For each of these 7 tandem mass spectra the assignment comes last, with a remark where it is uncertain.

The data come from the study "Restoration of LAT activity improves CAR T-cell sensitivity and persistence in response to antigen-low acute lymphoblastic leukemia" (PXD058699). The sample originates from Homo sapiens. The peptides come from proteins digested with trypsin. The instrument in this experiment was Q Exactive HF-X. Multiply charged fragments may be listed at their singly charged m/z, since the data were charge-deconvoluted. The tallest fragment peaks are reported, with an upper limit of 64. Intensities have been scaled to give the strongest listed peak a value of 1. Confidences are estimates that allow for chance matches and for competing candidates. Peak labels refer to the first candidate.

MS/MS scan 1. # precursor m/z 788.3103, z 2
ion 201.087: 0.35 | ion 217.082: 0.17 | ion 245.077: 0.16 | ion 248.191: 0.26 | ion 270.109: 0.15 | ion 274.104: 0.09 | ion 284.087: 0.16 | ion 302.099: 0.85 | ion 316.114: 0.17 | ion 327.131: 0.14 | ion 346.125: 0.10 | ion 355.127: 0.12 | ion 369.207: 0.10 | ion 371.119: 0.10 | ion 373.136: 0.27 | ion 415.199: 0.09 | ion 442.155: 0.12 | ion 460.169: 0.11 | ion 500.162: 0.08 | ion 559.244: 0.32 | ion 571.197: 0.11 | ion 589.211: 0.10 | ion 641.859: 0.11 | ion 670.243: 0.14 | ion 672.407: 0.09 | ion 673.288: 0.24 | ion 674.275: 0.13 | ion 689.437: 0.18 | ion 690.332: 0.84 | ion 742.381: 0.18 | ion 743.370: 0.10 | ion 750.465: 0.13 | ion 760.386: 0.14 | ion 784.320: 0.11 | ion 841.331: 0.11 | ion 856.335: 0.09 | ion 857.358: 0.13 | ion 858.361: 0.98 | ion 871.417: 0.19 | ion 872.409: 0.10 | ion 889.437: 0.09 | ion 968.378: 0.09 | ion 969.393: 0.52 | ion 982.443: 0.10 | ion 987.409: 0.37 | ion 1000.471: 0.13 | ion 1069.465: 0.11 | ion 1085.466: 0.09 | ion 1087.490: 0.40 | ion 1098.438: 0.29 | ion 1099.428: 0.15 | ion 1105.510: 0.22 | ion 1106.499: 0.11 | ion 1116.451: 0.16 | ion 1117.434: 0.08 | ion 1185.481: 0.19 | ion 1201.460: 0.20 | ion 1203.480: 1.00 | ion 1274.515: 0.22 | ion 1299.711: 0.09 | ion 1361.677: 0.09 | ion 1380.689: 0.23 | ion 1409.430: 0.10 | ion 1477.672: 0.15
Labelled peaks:
* 201.087 = internal-EA
* 217.082 = internal-SE
* 245.077 = internal-DE
* 248.191 = y2
* 274.104 = a3
* 284.087 = b3-H2O
* 302.099 = b3
* 316.114 = internal-DEA
* 346.125 = internal-SEE
* 355.127 = b4-H2O
* 373.136 = b4
* 442.155 = b5-H2O
* 460.169 = b5
* 559.244 = y5
* 571.197 = b6-H2O
* 589.211 = b6
* 673.288 = y6
* 760.386 = y8-H3PO4
* 784.320 = y7-NH3
* 841.331 = y8-NH3
* 858.361 = y8
* 889.437 = y9-H3PO4
* 969.393 = y9-H2O
* 987.409 = y9
* 1098.438 = y10-H2O
* 1099.428 = y10-NH3
* 1105.510 = y11-H3PO4
* 1116.451 = y10
* 1185.481 = y11-H2O
* 1203.480 = y11
* 1274.515 = y12
Best match: GDEASEEGQNGSS[+79.9663]PK[+4.0251]
Estimated confidence: fairly confident
Lower-ranked matches: GDEASEEGQNGS[+79.9663]SPK[+4.0251] - doubtful
Calculated mass: 1574.6035 Da; Intensity explained: 62%; Bonds covered: 8 of 14; Source protein: Alpha-adducin (ADD1, P35611); Location: 453-467

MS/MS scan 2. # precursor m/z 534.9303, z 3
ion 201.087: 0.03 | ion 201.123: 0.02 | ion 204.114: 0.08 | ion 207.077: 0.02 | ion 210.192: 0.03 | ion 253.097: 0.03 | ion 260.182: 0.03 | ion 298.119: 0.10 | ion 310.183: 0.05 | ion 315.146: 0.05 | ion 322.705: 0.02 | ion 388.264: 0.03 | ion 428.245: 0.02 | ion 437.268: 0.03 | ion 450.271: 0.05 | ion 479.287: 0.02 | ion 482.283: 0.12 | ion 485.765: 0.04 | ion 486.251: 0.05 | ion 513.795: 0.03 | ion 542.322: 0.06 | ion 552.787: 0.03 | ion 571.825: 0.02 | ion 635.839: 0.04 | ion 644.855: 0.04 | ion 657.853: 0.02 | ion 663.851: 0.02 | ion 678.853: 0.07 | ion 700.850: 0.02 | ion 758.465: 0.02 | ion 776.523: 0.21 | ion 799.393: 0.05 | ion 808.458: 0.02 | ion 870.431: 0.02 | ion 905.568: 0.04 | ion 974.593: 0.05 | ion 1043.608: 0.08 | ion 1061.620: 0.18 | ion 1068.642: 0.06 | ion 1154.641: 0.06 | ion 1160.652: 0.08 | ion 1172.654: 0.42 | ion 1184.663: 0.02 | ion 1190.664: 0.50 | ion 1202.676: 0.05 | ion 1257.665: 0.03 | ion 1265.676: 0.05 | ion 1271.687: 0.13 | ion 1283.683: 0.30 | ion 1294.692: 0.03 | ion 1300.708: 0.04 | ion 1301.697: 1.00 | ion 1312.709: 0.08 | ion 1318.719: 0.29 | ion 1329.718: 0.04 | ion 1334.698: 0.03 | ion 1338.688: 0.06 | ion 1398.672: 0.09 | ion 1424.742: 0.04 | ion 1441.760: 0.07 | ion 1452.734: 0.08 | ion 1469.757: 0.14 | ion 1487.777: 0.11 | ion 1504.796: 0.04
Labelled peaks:
* 298.119 = b2-NH3
* 315.146 = b2
* 322.705 = y5++
* 482.283 = y4
* 776.523 = y6
* 905.568 = y7
* 974.593 = y8-H2O
* 1061.620 = y9-H3PO4
* 1190.664 = y10-H3PO4
* 1318.719 = y11-H3PO4
Best match: WQES[+79.9663]SEK[+4.0251]R[+6.0201]PGFR[+6.0201]
Estimated confidence: tentative
Lower-ranked matches: WQESS[+79.9663]EK[+4.0251]R[+6.0201]PGFR[+6.0201] - tentative
Source protein: Inactive rhomboid protein 2 (RHBDF2, Q6PJF5); Location: 98-109

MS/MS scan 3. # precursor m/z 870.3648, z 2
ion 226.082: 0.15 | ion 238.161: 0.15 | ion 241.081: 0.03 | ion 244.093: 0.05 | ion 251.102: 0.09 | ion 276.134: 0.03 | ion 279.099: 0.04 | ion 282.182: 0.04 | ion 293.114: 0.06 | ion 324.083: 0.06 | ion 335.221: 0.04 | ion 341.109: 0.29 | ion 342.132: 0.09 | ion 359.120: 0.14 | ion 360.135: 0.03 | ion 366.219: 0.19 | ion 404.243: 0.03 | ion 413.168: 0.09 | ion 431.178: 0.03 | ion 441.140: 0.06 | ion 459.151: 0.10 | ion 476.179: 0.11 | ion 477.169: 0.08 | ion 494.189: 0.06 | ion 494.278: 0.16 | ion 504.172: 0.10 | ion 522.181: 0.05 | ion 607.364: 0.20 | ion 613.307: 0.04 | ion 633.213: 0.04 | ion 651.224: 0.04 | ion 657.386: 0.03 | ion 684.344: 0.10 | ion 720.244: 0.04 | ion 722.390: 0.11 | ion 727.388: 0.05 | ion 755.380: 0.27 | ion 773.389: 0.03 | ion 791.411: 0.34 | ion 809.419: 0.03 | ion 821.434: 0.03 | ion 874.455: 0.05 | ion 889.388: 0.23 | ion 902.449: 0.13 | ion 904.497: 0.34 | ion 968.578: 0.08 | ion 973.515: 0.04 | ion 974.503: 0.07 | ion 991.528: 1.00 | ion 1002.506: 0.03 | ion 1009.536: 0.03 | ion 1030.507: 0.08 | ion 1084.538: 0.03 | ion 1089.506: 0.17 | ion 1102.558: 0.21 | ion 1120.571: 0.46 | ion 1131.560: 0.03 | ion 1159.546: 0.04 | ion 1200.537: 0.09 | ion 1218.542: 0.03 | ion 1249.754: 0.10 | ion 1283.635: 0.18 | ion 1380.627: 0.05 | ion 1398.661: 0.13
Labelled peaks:
* 226.082 = b2-H2O
* 238.161 = y2
* 244.093 = b2
* 251.102 = internal-DY-CO
* 279.099 = internal-DY
* 293.114 = internal-YE
* 341.109 = b3-H2O
* 359.120 = b3
* 366.219 = y3
* 494.189 = a4
* 494.278 = y4
* 504.172 = b4-H2O
* 522.181 = b4
* 607.364 = y5
* 633.213 = b5-H2O
* 651.224 = b5
* 720.244 = b6-H2O
* 722.390 = y6
* 791.411 = y7-H3PO4
* 889.388 = y7
* 904.497 = y8-H3PO4
* 991.528 = y9-H3PO4
* 1089.506 = y9
* 1120.571 = y10-H3PO4
* 1200.537 = y10-H2O
* 1218.542 = y10
* 1283.635 = y11-H3PO4
* 1398.661 = y12-H3PO4
Best match: ENDYESIS[+79.9663]DLQQGR[+6.0201]
Estimated confidence: confident
Lower-ranked matches: none
Calculated mass: 1738.7143 Da; Intensity explained: 68%; Bonds covered: 10 of 13; Source protein: Phosphoprotein associated with glycosphingolipid-enriched microdomains 1 (PAG1, Q9NWQ8); Location: 414-427

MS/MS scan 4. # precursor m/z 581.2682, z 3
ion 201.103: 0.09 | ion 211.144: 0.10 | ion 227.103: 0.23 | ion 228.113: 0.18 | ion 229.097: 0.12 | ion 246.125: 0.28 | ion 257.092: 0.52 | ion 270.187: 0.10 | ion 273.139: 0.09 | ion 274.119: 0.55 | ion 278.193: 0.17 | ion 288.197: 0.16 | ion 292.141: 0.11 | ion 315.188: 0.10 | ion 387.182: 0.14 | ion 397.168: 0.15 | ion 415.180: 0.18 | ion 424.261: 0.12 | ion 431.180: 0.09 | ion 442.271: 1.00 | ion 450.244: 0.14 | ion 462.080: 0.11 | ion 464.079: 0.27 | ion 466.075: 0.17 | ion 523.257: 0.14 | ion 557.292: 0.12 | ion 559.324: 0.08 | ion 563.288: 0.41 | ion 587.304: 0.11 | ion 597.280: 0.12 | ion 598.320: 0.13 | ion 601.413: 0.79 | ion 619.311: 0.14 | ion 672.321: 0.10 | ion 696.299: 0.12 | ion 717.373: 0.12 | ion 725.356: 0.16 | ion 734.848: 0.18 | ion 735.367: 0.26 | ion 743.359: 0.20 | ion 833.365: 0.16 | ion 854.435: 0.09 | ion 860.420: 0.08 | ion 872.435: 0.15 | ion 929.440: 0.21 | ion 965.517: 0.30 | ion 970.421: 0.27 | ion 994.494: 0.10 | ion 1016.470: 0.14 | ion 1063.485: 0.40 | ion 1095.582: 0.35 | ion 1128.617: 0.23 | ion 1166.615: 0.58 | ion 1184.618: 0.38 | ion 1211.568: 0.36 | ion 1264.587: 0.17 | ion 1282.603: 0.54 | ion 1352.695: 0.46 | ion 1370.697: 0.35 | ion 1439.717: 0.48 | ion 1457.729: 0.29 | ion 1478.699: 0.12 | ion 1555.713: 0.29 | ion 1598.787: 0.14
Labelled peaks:
* 246.125 = a2
* 270.187 = y2-H2O
* 274.119 = b2
* 288.197 = y2
* 292.141 = internal-PGH
* 424.261 = y4-H2O
* 442.271 = y4
* 557.292 = y11-H3PO4++
* 597.280 = y11-H2O++
* 598.320 = y6-H3PO4
* 696.299 = y6
* 734.848 = y13++
* 833.365 = y7
* 872.435 = y8-H3PO4
* 970.421 = y8
* 1184.618 = y12-H3PO4
* 1211.568 = y11
* 1264.587 = y12-H2O
* 1282.603 = y12
* 1370.697 = y13-H3PO4
* 1457.729 = y14-H3PO4
* 1555.713 = y14
Best match: WSWAGALHHSS[+79.9663]PGHK[+4.0251]
Estimated confidence: fairly confident
Lower-ranked matches: WSWAGALHHS[+79.9663]SPGHK[+4.0251] - doubtful
Calculated mass: 1740.7824 Da; Intensity explained: 40%; Bonds covered: 9 of 14; Source protein: MAP7 domain-containing protein 1 (MAP7D1, Q3KQU3); Location: 231-245

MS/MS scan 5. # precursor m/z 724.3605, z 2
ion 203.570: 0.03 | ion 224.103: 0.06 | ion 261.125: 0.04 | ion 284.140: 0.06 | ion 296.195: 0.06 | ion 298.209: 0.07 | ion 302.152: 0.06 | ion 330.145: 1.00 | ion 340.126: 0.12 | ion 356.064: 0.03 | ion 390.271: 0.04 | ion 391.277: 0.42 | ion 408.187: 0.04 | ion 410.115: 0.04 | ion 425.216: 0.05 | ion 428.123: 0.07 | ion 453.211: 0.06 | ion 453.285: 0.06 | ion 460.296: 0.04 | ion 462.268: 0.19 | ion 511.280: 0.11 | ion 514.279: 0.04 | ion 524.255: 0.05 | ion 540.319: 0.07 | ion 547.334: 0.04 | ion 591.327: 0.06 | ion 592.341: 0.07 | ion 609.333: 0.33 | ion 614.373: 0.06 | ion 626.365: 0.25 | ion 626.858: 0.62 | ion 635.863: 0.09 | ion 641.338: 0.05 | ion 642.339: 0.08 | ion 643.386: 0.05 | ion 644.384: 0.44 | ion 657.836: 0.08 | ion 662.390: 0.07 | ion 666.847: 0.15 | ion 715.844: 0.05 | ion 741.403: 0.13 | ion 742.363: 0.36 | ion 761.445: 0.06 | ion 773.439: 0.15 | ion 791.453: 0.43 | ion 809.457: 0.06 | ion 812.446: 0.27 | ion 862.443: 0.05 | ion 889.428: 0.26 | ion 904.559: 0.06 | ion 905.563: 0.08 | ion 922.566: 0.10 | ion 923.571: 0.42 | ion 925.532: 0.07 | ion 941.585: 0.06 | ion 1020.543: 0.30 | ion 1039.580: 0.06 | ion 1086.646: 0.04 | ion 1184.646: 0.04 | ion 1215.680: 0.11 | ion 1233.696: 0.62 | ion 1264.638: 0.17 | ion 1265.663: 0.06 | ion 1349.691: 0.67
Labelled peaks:
* 298.209 = y2
* 425.216 = b4-H3PO4
* 511.280 = y9-H2O++
* 514.279 = y4
* 609.333 = b6-H3PO4
* 642.339 = y5
* 715.844 = precursor-NH3++
* 741.403 = y6
* 812.446 = y7
* 925.532 = y8
* 1039.580 = y9
Best match: LS[+79.9663]QNIAVQTDFK[+4.0251]
Estimated confidence: fairly confident
Lower-ranked matches: none
Calculated mass: 1446.7058 Da; Intensity explained: 13%; Bonds covered: 7 of 11; Source protein: RING finger protein 214 (RNF214, Q8ND24); Location: 199-210

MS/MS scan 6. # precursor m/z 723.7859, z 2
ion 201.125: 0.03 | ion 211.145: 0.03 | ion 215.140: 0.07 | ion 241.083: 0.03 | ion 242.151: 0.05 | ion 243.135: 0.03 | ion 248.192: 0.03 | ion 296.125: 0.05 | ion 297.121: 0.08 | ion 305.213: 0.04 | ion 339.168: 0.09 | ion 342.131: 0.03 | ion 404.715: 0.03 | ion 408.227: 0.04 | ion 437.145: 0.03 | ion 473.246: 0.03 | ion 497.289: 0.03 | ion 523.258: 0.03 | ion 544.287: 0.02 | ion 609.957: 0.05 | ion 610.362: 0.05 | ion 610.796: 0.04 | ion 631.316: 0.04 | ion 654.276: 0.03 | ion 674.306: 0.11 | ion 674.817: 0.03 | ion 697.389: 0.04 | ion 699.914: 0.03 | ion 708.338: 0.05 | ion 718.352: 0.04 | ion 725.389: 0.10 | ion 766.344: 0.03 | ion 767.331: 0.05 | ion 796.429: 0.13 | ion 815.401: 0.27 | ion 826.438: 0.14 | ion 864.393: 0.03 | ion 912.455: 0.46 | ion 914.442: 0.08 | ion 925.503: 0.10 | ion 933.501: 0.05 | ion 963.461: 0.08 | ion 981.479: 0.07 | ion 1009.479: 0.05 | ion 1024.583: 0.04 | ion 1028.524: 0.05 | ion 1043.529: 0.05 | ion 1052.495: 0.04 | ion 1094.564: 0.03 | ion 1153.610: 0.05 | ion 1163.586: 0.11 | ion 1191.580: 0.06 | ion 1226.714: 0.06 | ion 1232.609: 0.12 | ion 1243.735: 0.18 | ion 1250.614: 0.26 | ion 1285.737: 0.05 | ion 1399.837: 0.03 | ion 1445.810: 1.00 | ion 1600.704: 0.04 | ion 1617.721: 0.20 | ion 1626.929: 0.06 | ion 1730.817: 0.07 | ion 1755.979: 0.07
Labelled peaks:
* 437.145 = b4-H3PO4
* 473.246 = y3
* 544.287 = y4
* 631.316 = y5
* 718.352 = y6
* 815.401 = y7
* 912.455 = y8
* 981.479 = y9-H3PO4
* 1094.564 = y10-H3PO4
Best match: SS[+79.9663]LS[+79.9663]PPSSAYER[+6.0201]
Estimated confidence: tentative
Lower-ranked matches: S[+79.9663]SLS[+79.9663]PPSSAYER[+6.0201] - tentative
Source protein: Histone-lysine N-methyltransferase SETD2 (SETD2, Q9BYW2); Location: 2079-2090

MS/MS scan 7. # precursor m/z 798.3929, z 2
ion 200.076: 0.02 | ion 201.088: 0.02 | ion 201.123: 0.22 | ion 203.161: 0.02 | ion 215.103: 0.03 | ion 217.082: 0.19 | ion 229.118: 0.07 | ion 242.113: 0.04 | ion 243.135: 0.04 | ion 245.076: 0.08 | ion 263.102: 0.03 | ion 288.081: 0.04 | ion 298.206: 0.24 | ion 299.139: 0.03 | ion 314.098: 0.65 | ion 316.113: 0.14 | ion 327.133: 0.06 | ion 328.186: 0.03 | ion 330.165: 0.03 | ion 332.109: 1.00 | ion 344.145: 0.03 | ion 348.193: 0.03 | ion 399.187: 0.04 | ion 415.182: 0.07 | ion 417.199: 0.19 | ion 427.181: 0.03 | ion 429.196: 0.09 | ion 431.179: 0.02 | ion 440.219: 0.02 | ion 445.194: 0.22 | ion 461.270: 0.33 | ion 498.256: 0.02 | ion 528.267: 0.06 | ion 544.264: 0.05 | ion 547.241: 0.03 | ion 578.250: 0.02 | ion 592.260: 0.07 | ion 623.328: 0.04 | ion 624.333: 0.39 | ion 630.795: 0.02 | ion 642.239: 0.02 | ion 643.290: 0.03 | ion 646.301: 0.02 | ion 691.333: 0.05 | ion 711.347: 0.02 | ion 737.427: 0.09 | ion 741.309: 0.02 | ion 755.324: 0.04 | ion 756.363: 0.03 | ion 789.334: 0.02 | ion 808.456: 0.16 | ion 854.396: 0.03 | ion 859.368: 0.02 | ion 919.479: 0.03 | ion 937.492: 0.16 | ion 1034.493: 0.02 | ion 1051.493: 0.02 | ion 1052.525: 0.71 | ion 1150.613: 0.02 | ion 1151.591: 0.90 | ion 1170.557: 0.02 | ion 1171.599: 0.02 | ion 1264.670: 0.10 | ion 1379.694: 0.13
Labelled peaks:
* 201.088 = internal-EA
* 201.123 = internal-DI-CO
* 215.103 = internal-VD
* 217.082 = b2
* 229.118 = internal-DI
* 245.076 = internal-DE
* 298.206 = y2
* 299.139 = internal-YY-CO
* 314.098 = b3-H2O
* 316.113 = internal-DEA
* 327.133 = internal-YY
* 328.186 = internal-DIV
* 330.165 = internal-TDI
* 332.109 = b3
* 344.145 = internal-VDE
* 348.193 = internal-AIY
* 415.182 = internal-VDEA
* 417.199 = a4
* 427.181 = b4-H2O
* 429.196 = internal-DEAI
* 440.219 = internal-IYY
* 445.194 = b4
* 461.270 = y3
* 544.264 = b5
* 624.333 = y4
* 808.456 = y6
* 859.368 = b8
* 919.479 = y7-H2O
* 937.492 = y7
* 1052.525 = y8
* 1151.591 = y9
* 1264.670 = y10
* 1379.694 = y11
Best match: DTDIVDEAIYYFK[+4.0251]
Estimated confidence: confident
Lower-ranked matches: none
Calculated mass: 1594.7705 Da; Intensity explained: 87%; Bonds covered: 10 of 12; Source protein: Actin-related protein 2/3 complex subunit 3 (ARPC3, O15145); Location: 38-50